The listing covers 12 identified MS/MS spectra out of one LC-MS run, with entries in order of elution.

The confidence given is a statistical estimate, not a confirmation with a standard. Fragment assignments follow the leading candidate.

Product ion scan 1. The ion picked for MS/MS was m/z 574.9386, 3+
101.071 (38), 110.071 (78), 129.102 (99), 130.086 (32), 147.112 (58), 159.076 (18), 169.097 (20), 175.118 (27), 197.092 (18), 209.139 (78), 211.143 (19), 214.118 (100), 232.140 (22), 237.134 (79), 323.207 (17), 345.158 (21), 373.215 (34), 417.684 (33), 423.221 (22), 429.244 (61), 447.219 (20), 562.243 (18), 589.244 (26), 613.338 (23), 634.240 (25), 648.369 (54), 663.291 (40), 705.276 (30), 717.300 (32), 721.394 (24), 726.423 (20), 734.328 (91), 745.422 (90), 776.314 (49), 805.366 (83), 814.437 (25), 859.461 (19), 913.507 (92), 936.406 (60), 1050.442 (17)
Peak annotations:
imm Q	101.07
y1-H2O	129.10
y1-NH3	130.09
y1	147.11
int PPK	323.21
y6^2	373.22
y3	423.22
b5	589.24
y5	648.37
b6	717.30
y6	745.42
y7	859.46
Suggested sequence: KDDTEQM(+15.99)NPPKFEK [99%]
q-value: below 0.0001

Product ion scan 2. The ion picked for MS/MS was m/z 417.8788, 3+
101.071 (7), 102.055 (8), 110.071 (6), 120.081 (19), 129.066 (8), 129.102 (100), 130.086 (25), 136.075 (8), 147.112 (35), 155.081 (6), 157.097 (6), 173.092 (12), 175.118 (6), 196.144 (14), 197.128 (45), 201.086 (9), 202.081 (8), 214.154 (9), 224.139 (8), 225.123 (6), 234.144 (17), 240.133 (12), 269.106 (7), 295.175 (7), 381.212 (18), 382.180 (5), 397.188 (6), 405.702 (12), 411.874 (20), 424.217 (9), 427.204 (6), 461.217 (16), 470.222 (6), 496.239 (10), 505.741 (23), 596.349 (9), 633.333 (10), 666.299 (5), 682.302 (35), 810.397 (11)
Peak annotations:
a1	101.07
imm E	102.06
imm F	120.08
y1-H2O	129.10
y1-NH3	130.09
y1	147.11
int AE-CO	173.09
int AE	201.09
a2	214.15
b2-H2O	224.14
b2-NH3	225.12
y2	234.14
b3-H2O	295.18
y3	381.21
y7-NH3^2	397.19
y7^2	405.70
parent-H2O^3	411.87
b4-H2O	424.22
b8-H2O^2	427.20
y8-H2O^2	461.22
y8^2	470.22
y4	496.24
y9^2	505.74
y6	682.30
y7	810.40
Suggested sequence: QLAEKGEDFSK [99%]
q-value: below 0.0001

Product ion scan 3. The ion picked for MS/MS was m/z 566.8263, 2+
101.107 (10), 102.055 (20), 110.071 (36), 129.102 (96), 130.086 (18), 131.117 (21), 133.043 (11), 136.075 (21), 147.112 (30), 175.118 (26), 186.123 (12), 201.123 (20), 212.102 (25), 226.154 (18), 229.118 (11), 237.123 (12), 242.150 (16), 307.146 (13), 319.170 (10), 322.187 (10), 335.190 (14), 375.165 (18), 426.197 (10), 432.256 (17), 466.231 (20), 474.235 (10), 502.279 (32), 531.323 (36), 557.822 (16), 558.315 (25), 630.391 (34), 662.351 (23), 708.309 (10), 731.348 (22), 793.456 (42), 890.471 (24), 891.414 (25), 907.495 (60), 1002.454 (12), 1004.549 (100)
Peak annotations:
a1	101.11
imm Y	136.08
y1	175.12
int PN	212.10
b2	226.15
y3	319.17
b3-H2O	322.19
int PNY	375.17
y4	432.26
int PNYV	474.24
y5	531.32
parent-H2O^2	557.82
parent-NH3^2	558.32
y6	630.39
y7	793.46
y8-NH3	890.47
y8	907.50
y9	1004.55
Suggested sequence: KPNYVVIGSR [99%]
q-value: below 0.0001

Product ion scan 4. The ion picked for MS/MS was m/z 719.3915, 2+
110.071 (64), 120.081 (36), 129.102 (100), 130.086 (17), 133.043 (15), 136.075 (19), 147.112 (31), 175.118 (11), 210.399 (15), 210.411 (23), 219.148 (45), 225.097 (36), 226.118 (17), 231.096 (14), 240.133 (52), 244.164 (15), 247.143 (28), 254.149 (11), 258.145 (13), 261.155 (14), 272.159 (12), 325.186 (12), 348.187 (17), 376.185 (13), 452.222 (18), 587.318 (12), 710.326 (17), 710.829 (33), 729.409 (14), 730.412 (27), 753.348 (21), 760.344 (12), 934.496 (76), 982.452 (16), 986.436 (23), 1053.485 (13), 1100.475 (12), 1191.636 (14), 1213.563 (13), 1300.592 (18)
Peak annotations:
imm F	120.08
y1-H2O	129.10
y1-NH3	130.09
imm Y	136.08
y1	147.11
a2	219.15
b2	247.14
y2	261.16
int PQV	325.19
y3	348.19
b3	376.19
y10-H2O^2	587.32
y8	934.50
y10	1191.64
Suggested sequence: FVEKPQVYVSNK [99%]
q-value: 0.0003

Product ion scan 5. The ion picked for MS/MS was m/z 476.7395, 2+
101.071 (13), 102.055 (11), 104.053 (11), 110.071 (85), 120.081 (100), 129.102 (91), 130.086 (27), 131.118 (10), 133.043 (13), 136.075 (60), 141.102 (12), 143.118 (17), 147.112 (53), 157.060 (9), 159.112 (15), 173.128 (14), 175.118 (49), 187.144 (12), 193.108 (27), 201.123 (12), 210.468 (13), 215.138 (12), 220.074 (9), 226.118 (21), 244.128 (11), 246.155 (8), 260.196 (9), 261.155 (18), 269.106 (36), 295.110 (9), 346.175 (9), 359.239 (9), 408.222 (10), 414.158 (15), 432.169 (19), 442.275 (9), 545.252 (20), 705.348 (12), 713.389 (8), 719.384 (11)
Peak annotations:
imm M	104.05
imm H	110.07
imm F	120.08
y1-H2O	129.10
y1-NH3	130.09
imm Y	136.08
y1	147.11
y2-NH3	244.13
y2	261.16
b2	269.11
int MY	295.11
y3	408.22
b3-H2O	414.16
b3	432.17
b4	545.25
Suggested sequence: HMYLFNK [99%]
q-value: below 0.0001

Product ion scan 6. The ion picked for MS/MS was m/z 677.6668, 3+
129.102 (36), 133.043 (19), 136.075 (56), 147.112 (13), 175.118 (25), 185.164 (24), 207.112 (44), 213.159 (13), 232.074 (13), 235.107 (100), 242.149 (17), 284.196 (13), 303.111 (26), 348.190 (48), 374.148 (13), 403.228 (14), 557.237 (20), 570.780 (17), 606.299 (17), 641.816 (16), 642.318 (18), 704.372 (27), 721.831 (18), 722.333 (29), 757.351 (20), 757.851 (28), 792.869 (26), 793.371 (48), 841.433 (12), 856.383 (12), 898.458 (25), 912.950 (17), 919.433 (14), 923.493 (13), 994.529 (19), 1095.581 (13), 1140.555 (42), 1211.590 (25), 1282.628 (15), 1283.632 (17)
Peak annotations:
imm C(cam)	133.04
imm Y	136.08
y1	175.12
int LV-CO	185.16
a2	207.11
int LV	213.16
int AC(+57.02)	232.07
b2	235.11
int VAA	242.15
int ALV	284.20
int AAC(+57.02)	303.11
b3	348.19
int AAC(+57.02)A	374.15
y3	403.23
y11^2	570.78
y12^2	606.30
y13^2	641.82
y13^2 M+1	642.32
y6	704.37
y14^2	721.83
y14^2 M+1	722.33
y15^2	757.35
y15^2 M+1	757.85
y16^2	792.87
y16^2 M+1	793.37
y7	841.43
y8	898.46
y11	1140.56
y12	1211.59
y13	1282.63
y13 M+1	1283.63
Suggested sequence: YALVAAC(+57.02)AAGGQGHGMIVER [99%]
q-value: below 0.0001

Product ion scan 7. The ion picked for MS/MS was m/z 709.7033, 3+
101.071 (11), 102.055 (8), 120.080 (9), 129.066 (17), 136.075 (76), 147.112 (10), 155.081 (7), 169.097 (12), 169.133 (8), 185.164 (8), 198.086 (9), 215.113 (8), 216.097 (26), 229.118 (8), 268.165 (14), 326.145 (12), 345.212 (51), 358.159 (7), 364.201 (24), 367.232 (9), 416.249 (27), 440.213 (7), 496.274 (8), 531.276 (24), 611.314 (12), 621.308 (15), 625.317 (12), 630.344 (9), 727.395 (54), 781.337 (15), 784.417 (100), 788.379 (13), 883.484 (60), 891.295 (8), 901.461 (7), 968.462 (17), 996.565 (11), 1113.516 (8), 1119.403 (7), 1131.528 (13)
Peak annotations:
a2	101.07
imm E	102.06
b2	129.07
imm Y	136.08
y1	147.11
int GP	155.08
int PA	169.10
b3-H2O	198.09
b3	216.10
int VE	229.12
int PAV	268.17
b4-H2O	326.15
y3	345.21
int VEE	358.16
y7^2	364.20
int PAVV	367.23
y4	416.25
int PAVVE	496.27
y5	531.28
b7	611.31
int PAVVEE	625.32
y6	630.34
y7	727.40
y8	784.42
y9	883.48
b10	968.46
y10	996.57
b11-H2O	1113.52
b11	1131.53
Suggested sequence: GASQPAVVEEYIVGPVDAPTK [99%]
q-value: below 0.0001

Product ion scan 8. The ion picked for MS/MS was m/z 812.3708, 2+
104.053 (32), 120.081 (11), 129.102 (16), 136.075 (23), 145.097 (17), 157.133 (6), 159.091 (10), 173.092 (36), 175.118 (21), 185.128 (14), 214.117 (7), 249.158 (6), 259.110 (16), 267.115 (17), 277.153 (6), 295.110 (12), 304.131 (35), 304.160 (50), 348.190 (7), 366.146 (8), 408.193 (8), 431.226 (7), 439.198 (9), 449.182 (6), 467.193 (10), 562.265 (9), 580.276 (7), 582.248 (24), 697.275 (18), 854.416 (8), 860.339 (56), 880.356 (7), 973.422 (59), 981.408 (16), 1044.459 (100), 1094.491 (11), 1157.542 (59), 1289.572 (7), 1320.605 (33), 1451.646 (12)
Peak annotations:
imm M	104.05
imm Y	136.08
a2	145.10
int LA-CO	157.13
b2	173.09
y1	175.12
int LA	185.13
int YL-CO	249.16
int MY-CO	267.12
int YL	277.15
int MY	295.11
b3	304.13
y2	304.16
int YLA	348.19
int AMY	366.15
int MYL	408.19
a4	439.20
b4-H2O	449.18
b4	467.19
b5-H2O	562.27
b5	580.28
y4	582.25
y5	697.28
y6	860.34
y7	973.42
y8	1044.46
y9	1157.54
y11	1451.65
Suggested sequence: TAMYLALYDYDER [99%]
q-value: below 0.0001

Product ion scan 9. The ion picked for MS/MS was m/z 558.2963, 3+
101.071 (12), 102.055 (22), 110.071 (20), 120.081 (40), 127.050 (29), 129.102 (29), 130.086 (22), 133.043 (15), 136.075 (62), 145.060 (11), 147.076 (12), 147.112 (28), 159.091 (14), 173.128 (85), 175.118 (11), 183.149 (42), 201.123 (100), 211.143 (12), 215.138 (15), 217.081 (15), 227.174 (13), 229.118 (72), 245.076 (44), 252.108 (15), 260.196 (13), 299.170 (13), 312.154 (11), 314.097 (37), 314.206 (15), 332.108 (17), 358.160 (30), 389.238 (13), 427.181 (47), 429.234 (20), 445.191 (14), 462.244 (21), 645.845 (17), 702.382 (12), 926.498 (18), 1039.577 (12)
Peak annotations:
imm E	102.06
imm H	110.07
imm F	120.08
y1-H2O	129.10
y1-NH3	130.09
imm Y	136.08
a2	145.06
y1	147.11
int GGH	252.11
y3	389.24
int PIGGH	462.24
y11^2	645.85
y12^2	702.38
y7	926.50
y8	1039.58
Suggested sequence: GDPIGGHIFNYLLEK [90%]
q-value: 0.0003

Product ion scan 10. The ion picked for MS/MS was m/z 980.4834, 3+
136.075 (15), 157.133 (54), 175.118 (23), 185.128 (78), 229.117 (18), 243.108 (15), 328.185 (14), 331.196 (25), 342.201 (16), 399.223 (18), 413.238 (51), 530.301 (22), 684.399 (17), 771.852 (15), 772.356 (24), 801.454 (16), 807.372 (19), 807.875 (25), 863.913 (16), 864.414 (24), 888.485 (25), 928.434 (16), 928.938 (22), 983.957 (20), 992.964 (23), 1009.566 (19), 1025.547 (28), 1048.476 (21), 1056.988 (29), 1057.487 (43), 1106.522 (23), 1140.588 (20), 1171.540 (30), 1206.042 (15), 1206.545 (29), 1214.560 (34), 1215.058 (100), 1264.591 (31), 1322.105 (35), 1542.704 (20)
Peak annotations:
a2	157.13
y1	175.12
b2	185.13
int LD	229.12
int QN	243.11
int LDV	328.19
int LLD	342.20
b4	413.24
y4	530.30
y13^2	771.85
y13^2 M+1	772.36
y7	801.45
y14^2	807.37
y14^2 M+1	807.88
y15^2	863.91
y15^2 M+1	864.41
y8	888.49
y16^2	928.43
y16^2 M+1	928.94
y17-NH3^2	983.96
y9	1025.55
y18-NH3^2	1048.48
y18^2	1056.99
y18^2 M+1	1057.49
y19^2	1106.52
y21-NH3^2	1206.04
y21-NH3^2 M+1	1206.55
y21^2	1214.56
y13	1542.70
Suggested sequence: ALLDVSEVEQELAC(+57.02)QNDHSSALQNIR [90%]
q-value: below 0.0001

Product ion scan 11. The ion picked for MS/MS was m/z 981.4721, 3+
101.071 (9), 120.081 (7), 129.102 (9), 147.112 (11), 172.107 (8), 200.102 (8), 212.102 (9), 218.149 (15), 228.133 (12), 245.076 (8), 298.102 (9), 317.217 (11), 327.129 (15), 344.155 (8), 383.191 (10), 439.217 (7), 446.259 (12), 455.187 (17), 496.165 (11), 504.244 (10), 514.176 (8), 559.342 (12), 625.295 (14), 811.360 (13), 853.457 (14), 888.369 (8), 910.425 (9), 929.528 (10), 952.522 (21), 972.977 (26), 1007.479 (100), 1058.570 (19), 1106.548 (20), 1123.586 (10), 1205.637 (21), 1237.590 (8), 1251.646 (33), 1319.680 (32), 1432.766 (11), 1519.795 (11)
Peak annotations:
imm Q	101.07
imm F	120.08
y1-H2O	129.10
y1	147.11
int PN	212.10
b2	228.13
int PND	327.13
int PVAD	383.19
y3	439.22
int QPND	455.19
y8^2	504.24
y4	625.30
y6	811.36
b7	853.46
y7	910.43
b8	952.52
y8	1007.48
y9	1106.55
b10	1123.59
y10	1237.59
b11	1251.65
Suggested sequence: LNFIDHIVGNQPNDQMVPVADWYEK [99%]
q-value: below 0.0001

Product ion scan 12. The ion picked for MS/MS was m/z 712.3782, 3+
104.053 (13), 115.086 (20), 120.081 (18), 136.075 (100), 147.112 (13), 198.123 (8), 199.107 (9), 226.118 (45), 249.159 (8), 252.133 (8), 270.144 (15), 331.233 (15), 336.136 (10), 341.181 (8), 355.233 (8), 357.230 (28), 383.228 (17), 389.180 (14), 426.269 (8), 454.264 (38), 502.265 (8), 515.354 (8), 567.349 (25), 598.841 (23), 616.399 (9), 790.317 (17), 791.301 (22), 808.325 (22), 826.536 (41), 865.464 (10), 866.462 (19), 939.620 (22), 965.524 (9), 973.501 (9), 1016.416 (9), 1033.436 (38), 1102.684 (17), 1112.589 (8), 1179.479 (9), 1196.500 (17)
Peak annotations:
imm M	104.05
imm F	120.08
imm Y	136.08
y1	147.11
int PQ-CO	198.12
int PT	199.11
int PQ	226.12
int PTA-H2O	252.13
int PTA	270.14
y3	331.23
b3	336.14
y7^2	357.23
int IPTA	383.23
int PQY	389.18
int PTAIA	454.26
int PQYI	502.27
y5	515.35
int PTAIAI	567.35
y6	616.40
b8-H2O	790.32
b8-NH3	791.30
b8	808.33
y8	826.54
y9	939.62
y18-NH3^2	965.52
b10-NH3	1016.42
b10	1033.44
y10	1102.68
b11-NH3	1179.48
b11	1196.50
Suggested sequence: MGFAGNTEPQYIIPTAIAIK [99%]
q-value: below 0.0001

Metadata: The sample analysed here came from Actinia fragacea. Conditions of this sample: material: nematocysts; extract: SDT buffer protein extract, trypsin digest. Digestion protease: trypsin. Acquisition was done on Q Exactive HF.